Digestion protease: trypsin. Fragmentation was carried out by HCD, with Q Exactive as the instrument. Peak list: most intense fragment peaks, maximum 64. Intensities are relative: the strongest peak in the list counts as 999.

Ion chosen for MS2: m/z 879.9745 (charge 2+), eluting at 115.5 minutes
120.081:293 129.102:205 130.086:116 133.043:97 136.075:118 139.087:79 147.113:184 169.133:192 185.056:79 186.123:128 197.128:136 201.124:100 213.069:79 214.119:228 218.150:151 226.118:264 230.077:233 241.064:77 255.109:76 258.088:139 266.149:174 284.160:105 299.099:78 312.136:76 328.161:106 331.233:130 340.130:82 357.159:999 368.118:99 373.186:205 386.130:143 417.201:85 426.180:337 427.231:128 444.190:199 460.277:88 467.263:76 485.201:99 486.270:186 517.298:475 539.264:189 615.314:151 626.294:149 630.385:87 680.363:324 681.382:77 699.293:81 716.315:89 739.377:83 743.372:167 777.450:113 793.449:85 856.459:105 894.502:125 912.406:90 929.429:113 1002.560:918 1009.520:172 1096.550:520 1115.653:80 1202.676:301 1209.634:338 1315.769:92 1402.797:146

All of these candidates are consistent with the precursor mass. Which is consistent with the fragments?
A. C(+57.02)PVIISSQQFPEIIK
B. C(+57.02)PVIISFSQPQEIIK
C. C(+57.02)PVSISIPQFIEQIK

C, that is, C(+57.02)PVSISIPQFIEQIK. Totals of matched b and y ions: 5 for A, 5 for B and 12 for C.

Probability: 99%
Peaks accounted for: 147.113 is y(1), 517.298 is y(4), 630.385 is y(5), 777.450 is y(6), 1002.560 is y(8), 1115.653 is y(9), 1202.676 is y(10), 1315.769 is y(11), 1402.797 is y(12), 258.088 is b(2), 357.159 is b(3), 444.190 is b(4), 129.102 is y(1)-H2O, 130.086 is y(1)-NH3, 426.180 is b(4)-H2O, 539.264 is b(5)-H2O, 626.294 is b(6)-H2O, 739.377 is b(7)-H2O, 133.043 is a(1), 169.133 is internal-PV-CO, 197.128 is internal-PV, 201.124 is internal-SI, 226.118 is internal-PQ, 266.149 is internal-PVS-H2O, 284.160 is internal-PVS, 373.186 is internal-PQF, 486.270 is internal-IPQF, 615.314 is internal-PQFIE, 743.372 is internal-PQFIEQ, 120.081 is imm(F)